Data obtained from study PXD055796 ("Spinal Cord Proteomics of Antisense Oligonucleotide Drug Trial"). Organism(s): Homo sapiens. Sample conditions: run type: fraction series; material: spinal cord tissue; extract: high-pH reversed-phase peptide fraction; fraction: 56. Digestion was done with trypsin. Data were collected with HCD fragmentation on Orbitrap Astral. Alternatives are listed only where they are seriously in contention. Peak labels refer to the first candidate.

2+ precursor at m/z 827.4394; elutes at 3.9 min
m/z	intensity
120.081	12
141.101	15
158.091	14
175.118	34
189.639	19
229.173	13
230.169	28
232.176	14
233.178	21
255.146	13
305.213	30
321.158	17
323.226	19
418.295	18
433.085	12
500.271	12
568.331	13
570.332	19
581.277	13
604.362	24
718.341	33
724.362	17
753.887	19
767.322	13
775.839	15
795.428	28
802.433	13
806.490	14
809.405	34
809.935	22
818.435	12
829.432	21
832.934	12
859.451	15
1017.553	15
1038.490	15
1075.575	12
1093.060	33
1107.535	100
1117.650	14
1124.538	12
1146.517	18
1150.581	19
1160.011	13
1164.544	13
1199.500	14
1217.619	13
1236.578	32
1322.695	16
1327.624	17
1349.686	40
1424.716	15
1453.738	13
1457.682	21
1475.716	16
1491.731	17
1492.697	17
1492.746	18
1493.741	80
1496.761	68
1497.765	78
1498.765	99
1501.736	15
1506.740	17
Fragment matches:
158.091	y1-17
175.118	y1
305.213	whole tag
321.158	y2-17
418.295	b1
604.362	b3
724.362	y6
818.435	prec-18^2
1017.553	b7
1107.535	y10
1217.619	b9
1236.578	y11
Sequence: [+304.2071]-LQ[+0.9840]GPQTSAEVYR (almost certain)
Modifications: a TMTpro tag on the N-terminus and deamidation on Q2 | Formula: C66[13C]7H117N17[15N]2O24 | Precursor error: -3.1 ppm | Intensity explained: 22% | Bond coverage: 7 of 11 | Species: Homo sapiens | Measured neutral mass: 1652.864 Da | Residues the ladder does not order: P4-T6, A8-E9, V10-Y11